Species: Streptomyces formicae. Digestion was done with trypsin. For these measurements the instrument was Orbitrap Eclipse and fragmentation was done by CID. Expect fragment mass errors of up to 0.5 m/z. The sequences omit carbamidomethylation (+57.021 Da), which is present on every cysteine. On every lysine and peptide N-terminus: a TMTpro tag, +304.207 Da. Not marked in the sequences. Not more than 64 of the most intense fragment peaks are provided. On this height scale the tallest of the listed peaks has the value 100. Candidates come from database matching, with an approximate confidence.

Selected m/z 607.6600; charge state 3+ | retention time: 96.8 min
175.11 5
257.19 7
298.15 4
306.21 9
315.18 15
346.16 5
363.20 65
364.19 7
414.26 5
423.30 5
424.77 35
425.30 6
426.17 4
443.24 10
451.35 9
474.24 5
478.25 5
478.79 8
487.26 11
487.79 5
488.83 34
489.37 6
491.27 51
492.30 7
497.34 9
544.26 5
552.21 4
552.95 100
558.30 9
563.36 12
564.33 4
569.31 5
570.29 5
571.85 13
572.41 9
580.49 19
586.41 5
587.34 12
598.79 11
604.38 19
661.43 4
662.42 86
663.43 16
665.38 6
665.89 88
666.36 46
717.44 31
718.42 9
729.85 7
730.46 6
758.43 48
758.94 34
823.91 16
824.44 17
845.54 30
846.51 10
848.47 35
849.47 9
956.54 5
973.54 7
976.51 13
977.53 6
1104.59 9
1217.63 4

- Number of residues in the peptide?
  12 amino acid residues.

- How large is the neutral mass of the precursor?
  Applying (m/z − 1.00728) × 3 yields 1819.958 Da.

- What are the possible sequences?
  1. EEVWQQLIQGMR: 0.99

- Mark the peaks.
  175.11 [y1], 306.21 [y2], 346.16 [y3-NH3], 363.20 [y3], 364.19 [y3+i], 423.30 [y7²⁺], 424.77 [b4²⁺], 474.24 [y4-NH3], 487.26 [y8²⁺], 488.83 [b5²⁺], 491.27 [y4], 492.30 [y4+i], 552.95 [b6²⁺], 563.36 [b2], 564.33 [b2+i], 580.49 [y9²⁺], 586.41 [y5-H2O], 587.34 [y5-NH3], 604.38 [y5], 662.42 [b3], 663.43 [b3+i], 665.89 [b8²⁺], 717.44 [y6], 718.42 [y6+i], 729.85 [b9²⁺], 758.43 [b10²⁺], 823.91 [b11²⁺], 845.54 [y7], 846.51 [y7+i], 848.47 [b4], 849.47 [b4+i], 956.54 [y8-NH3], 973.54 [y8], 976.51 [b5], 977.53 [b5+i], 1104.59 [b6], 1217.63 [b7]

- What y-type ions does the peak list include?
  y1, y2, y3, y4, y5, y6, y7, y8 and y9.